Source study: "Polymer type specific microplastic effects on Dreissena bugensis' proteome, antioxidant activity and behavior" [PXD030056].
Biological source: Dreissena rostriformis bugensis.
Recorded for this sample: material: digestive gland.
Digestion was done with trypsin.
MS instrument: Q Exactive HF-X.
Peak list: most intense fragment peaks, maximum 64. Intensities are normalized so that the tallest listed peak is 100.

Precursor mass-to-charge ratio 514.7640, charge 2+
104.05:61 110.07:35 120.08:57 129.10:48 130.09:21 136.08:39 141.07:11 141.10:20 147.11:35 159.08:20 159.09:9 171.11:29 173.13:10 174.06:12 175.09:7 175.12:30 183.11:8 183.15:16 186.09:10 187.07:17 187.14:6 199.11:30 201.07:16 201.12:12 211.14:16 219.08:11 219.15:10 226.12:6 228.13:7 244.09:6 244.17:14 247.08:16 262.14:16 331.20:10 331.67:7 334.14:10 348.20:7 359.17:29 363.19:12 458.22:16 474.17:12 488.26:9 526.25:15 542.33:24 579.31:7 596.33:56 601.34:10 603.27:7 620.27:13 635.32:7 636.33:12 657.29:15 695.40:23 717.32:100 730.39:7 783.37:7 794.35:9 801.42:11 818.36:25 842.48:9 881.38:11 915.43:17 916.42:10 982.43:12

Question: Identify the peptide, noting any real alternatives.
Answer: ADFVGNHIR [95%]

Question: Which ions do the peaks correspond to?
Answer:
175.12: y1
596.33: y5
695.40: y6
348.20: y6^2
187.07: b2
334.14: b3
579.31: y5-NH3
159.08: a2
110.07: H immonium
120.08: F immonium

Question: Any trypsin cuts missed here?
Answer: No missed cleavages.

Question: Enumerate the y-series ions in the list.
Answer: y1, y5 and y6.

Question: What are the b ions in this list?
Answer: b2 and b3.